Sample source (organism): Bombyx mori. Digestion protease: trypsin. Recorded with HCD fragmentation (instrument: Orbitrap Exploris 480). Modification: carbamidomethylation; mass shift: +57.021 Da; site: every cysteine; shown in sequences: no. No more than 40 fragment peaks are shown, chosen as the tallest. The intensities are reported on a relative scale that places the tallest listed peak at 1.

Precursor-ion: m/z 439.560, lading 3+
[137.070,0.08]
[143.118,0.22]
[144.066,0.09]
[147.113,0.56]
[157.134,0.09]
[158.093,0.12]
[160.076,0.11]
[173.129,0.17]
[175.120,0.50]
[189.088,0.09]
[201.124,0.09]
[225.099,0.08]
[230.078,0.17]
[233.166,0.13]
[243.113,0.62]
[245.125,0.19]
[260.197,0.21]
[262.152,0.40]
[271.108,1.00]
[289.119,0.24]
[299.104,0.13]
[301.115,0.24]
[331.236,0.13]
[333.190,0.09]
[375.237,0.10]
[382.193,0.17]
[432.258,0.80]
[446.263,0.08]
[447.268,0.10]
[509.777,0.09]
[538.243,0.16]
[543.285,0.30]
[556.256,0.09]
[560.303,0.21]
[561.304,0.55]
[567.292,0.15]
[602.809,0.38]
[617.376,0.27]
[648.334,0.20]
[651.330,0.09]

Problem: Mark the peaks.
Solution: 158.093 is y1-NH3; 175.120 is y1; 245.125 is y2-NH3; 262.152 is y2; 375.237 is y3; 382.193 is b3; 432.258 is y4; 538.243 is b5-H2O; 556.256 is b5; 561.304 is y5; 648.334 is y6; 651.330 is b6-H2O

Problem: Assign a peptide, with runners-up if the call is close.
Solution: MLHSSLSEGISR, probability 99%

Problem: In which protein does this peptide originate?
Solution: Ketosynthase family 3 (KS3) domain-containing protein (A0A8R2M228), residues 1661 to 1672 (other genes whose proteins hold it: 2).

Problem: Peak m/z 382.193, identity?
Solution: m/z 382.193 is identified as b3, representing the first 3 residues (MLH), charge 1+.

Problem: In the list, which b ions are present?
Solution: b3 and b5.

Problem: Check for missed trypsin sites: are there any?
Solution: None.